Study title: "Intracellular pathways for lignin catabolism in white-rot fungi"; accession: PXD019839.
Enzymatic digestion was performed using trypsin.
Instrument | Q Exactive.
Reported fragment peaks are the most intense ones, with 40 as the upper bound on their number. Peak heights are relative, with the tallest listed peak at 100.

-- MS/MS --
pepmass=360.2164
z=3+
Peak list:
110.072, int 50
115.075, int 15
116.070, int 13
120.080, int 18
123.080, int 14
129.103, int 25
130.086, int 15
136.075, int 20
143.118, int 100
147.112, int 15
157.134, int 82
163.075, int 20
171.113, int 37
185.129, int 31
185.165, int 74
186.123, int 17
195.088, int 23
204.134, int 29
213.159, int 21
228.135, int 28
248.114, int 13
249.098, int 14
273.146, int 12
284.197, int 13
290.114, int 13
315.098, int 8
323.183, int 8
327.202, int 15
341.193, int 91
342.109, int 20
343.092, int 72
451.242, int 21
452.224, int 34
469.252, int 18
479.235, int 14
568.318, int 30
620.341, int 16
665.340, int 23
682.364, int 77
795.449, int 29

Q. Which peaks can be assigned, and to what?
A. 147.112 y1, 204.134 y2, 341.193 y3, 469.252 y4, 568.318 y5, 682.364 y6, 795.449 y7, 185.129 b2, 284.197 b3, 129.103 y1-H2O, 130.086 y1-NH3, 186.123 y2-H2O, 323.183 y3-H2O, 451.242 y4-H2O, 452.224 y4-NH3, 665.340 y6-NH3, 157.134 a2, 143.118 internal-AV-CO, 171.113 internal-AV, 185.165 internal-VI-CO, 195.088 internal-HG, 213.159 internal-VI, 228.135 internal-IN, 327.202 internal-VIN, 479.235 internal-NVQH, 110.072 imm H

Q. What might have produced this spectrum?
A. LAVINVQHGK (almost certain, 99%)